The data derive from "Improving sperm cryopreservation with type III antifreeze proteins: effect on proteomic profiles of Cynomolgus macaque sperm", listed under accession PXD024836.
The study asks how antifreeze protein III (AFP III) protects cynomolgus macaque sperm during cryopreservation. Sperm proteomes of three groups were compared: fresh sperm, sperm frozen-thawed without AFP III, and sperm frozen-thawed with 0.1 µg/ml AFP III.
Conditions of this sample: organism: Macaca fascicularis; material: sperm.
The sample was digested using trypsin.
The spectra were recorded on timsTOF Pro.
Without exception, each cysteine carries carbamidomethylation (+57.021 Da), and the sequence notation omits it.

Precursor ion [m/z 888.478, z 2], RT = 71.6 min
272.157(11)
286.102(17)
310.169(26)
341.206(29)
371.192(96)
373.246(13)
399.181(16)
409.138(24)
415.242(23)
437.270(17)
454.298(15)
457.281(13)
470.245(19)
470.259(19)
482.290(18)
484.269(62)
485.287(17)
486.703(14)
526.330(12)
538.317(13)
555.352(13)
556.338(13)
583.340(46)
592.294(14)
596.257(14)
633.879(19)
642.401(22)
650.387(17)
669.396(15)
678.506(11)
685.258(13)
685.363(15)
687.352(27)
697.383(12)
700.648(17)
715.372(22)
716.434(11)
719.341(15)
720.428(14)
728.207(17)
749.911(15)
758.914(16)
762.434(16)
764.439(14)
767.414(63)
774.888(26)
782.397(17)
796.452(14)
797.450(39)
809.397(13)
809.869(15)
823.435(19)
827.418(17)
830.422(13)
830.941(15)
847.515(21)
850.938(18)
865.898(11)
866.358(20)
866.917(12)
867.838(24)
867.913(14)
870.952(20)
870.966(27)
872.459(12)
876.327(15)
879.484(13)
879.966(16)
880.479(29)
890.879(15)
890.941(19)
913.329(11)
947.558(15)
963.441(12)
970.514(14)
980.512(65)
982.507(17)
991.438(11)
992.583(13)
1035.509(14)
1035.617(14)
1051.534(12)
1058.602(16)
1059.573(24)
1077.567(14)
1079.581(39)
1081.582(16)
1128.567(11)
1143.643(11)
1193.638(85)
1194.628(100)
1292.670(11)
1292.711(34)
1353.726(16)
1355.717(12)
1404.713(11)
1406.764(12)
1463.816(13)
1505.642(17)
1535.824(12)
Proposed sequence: LEQLVNVTDDLLLYK
Conf.: 0.65
Alternatives: LEQLVNVTDDLLIYK (0.30)
The I/L forms fit the peaks equally well.
Interpreted peaks under the best match: 310.169 is y2 | 371.192 is b3 | 470.259 is internal EQLV | 484.269 is b4 | 583.340 is b5 | 697.383 is b6 | 758.914 is y13-NH3++ | 764.439 is y6 | 767.414 is y13++ | 796.452 is b7 | 823.435 is y14-NH3++ | 879.484 is y7 | 879.966 is parent-NH3++ | 880.479 is b8-NH3 | 980.512 is y8 | 1079.581 is y9 | 1193.638 is y10 | 1292.711 is y11 | 1353.726 is b12